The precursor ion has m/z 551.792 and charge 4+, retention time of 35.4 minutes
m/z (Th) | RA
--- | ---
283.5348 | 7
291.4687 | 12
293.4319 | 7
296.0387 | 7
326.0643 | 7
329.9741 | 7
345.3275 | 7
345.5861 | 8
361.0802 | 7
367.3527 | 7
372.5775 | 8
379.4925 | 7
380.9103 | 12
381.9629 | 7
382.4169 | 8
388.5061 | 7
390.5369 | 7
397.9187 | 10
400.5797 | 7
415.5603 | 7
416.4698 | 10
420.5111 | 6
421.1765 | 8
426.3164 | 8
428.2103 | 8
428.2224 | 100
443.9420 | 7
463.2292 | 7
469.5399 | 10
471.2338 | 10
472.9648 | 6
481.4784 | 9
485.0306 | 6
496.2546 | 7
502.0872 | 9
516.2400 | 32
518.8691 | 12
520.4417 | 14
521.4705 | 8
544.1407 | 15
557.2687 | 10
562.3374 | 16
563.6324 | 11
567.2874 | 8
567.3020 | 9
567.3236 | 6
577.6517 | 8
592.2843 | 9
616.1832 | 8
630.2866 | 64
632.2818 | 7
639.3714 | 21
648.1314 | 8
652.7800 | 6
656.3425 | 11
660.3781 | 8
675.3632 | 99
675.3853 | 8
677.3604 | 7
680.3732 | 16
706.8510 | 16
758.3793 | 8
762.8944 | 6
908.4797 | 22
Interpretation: [Gln->pyro-Glu]-QDIRALLDIGRDPKNPRED [99%]
Modifications: cyclisation to pyroglutamate on the N-terminus; Chemical formula: C93H154N30O32; Explained intensity: 47%; Neutral mass: 2203.139 Da; Order not shown by the fragments: Q1-R4, G10-D12, P16-D19
Peak assignments: 428.2224: y7++, 675.3632: b12++, 630.2866: y5, 516.2400: y4, 908.4797: b8, 680.3732: b6, 563.6324: b15+++, 471.2338: y12+++, 592.2843: y10++, 567.2874: b5, 758.3793: y6, 496.2546: b4, 762.8944: y13++

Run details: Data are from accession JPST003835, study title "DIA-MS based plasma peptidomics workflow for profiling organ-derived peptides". The sample was sourced from Mus musculus. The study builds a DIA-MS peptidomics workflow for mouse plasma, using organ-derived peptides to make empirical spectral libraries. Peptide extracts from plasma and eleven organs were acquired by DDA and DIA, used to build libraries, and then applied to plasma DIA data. The sample: material: plasma; extract: endogenous peptide extract. These are peptides measured without any protease digest. The spectra were recorded on timsTOF HT.